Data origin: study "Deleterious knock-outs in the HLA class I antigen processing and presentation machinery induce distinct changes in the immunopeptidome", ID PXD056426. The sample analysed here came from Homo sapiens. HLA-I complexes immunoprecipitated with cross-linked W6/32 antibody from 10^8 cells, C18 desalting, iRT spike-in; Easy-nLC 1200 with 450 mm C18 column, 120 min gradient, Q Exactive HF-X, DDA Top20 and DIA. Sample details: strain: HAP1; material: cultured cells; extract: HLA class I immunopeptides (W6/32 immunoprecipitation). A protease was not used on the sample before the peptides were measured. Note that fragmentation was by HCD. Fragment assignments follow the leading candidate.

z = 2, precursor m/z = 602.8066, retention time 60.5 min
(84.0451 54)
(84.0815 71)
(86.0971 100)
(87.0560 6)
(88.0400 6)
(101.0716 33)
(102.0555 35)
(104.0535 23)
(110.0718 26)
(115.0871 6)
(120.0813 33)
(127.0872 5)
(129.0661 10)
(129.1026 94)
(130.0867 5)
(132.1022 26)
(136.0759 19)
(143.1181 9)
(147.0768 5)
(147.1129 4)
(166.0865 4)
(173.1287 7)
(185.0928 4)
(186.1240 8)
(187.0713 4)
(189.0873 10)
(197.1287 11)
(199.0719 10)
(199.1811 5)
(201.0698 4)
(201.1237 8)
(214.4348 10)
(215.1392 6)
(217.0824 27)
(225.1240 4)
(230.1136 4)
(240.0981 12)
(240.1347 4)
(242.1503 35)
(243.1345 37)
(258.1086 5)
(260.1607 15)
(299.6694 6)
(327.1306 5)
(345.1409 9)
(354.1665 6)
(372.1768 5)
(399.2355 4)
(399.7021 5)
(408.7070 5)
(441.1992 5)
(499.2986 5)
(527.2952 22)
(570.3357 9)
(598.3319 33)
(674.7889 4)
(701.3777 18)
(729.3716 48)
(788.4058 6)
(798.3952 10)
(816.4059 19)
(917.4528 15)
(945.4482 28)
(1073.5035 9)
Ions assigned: 132.10 [y1], 260.16 [y2], 399.24 [b3], 527.30 [b4], 598.33 [b5], 299.67 [b5^2], 729.37 [b6], 816.41 [b7], 408.71 [b7^2], 945.45 [b8], 1073.50 [b9], 242.15 [y2-18], 243.13 [y2-17], 372.18 [y3-17], 798.40 [b7-18], 399.70 [b7-18^2], 499.30 [a4], 570.34 [a5], 701.38 [a6], 788.41 [a7], 917.45 [a8], 327.13 [internal-SEQ-18], 345.14 [internal-SEQ], 84.05 [E-18 immonium], 86.10 [L/I immonium], 101.07 [Q immonium], 102.06 [E immonium], 104.05 [M immonium]
Sequence: RELQAMSEQL
Match probability: 99%
Not ruled out: n/a
Mods: none
Calculated mass: 1203.5918 Da
Share of listed intensity explained: 57%
Measured neutral mass: 1203.599 Da
Order taken from the database: R1-L3